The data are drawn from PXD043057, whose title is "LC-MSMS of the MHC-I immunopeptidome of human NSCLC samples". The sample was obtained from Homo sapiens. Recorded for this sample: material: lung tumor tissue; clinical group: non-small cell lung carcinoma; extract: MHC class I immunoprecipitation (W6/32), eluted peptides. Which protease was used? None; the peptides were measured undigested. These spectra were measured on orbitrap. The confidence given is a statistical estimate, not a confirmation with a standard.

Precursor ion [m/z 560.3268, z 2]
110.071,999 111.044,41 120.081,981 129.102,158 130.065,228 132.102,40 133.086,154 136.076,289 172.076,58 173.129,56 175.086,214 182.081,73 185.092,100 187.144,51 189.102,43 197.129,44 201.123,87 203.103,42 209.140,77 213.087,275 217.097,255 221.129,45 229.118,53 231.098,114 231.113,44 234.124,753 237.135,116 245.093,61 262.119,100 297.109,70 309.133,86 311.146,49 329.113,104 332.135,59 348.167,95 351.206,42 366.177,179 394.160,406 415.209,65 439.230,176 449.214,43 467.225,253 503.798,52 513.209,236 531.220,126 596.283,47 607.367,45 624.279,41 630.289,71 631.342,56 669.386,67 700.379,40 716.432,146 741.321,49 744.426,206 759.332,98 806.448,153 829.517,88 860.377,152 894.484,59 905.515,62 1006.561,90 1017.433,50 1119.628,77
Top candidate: ITVHRHLML (0.99)
PTMs: none; Molecular formula: C50H86N16O11S; Cleavages seen: 7 of 8; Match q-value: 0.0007; Protein: X-ray repair cross-complementing protein 5 (XRCC5, P13010); Organism: Homo sapiens; Precursor neutral mass: 1118.639 Da; Order taken from the database: L7-M8
What each peak is:
110.071 → imm H
132.102 → y1
187.144 → a2
197.129 → b2-18
607.367 → b5
669.386 → y5
716.432 → a6
744.426 → b6
806.448 → y6
905.515 → y7
1006.561 → y8
Probable co-eluting peptide: NFTEVHPDY (2+), giving y1 182.081, b2 262.119, y2 297.109, y3 394.160, y4 531.220, y5 630.289, y6 759.332, y7 860.377